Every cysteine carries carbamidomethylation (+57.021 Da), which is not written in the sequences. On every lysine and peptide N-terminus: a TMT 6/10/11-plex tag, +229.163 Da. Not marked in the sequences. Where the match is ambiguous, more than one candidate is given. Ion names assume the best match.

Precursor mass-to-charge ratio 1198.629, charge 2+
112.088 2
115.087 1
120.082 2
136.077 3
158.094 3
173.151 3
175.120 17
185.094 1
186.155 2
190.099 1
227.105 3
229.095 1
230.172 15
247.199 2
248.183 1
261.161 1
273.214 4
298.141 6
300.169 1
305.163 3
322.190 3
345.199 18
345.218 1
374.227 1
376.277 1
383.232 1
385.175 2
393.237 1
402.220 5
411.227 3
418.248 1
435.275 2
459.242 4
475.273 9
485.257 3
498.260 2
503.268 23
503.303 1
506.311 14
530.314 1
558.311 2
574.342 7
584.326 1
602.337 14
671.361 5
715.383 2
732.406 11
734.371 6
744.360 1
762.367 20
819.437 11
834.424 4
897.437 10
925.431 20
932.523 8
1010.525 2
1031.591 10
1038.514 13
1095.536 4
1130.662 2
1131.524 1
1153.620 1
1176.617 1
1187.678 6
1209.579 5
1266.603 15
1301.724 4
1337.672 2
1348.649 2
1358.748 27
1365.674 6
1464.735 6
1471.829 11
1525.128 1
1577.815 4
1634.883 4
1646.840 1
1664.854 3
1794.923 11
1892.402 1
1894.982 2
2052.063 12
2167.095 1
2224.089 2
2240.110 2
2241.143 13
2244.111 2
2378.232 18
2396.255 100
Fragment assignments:
175.120 → y1 +R
322.190 → y2 +F
435.275 → y3 +L
506.311 → y4 +A
732.406 → y6 +PE
819.437 → y7 +S
932.523 → y8 +L
1031.591 → y9 +V
1130.662 → y10 +V
1187.678 → y11 +G
1301.724 → y12 +N
1358.748 → y13 +G
1471.829 → y14 +I
1634.883 → y15 +Y
1794.923 → y16 +C
2052.063 → y19 +GTV
345.199 → b1 +D
402.220 → b2 +G
503.268 → b3 +T
602.337 → b4 +V
762.367 → b5 +C
925.431 → b6 +Y
1038.514 → b7 +I
1095.536 → b8 +G
1209.579 → b9 +N
1266.603 → b10 +G
1365.674 → b11 +V
1464.735 → b12 +V
1577.815 → b13 +L
1664.854 → b14 +S
158.094 → y1-NH3
305.163 → y2-NH3
418.248 → y3-NH3
715.383 → y6-NH3
671.361 → y13-NH3++
485.257 → b3-H2O
584.326 → b4-H2O
744.360 → b5-H2O
1348.649 → b11-NH3
1646.840 → b14-H2O
374.227 → a2
475.273 → a3
574.342 → a4
734.371 → a5
897.437 → a6
1010.525 → a7
1337.672 → a11
2396.255 → parent
185.094 → int(SP)
227.105 → int(PE)
229.095 → int(GNG)
261.161 → int(LF)
298.141 → int(PEA)
385.175 → int(SPEA)
411.227 → int(PEAL)
112.088 → imm R-NH3
120.082 → imm F
136.077 → imm Y
230.172 → intact tag
Ranked matches:
1. DGTVCYIGNGVVLSPEALFR - almost certain
Monoisotopic mass: 2395.2409 Da | Matched intensity: 87% | Backbone bonds with an ion: 18 of 19 | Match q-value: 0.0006 | Protein: Adenylosuccinate synthetase (purA, A0A1K0JQT4) | Protein positions: 70-89

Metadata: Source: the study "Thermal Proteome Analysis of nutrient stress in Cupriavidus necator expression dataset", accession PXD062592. The sample derives from Cupriavidus necator H16. Experimental condition: strain: H16; material: cells. Cleaved with trypsin. The instrument in this experiment was Q Exactive. Fragment m/z values are singly charged equivalents where a charge could be assigned, and as recorded otherwise.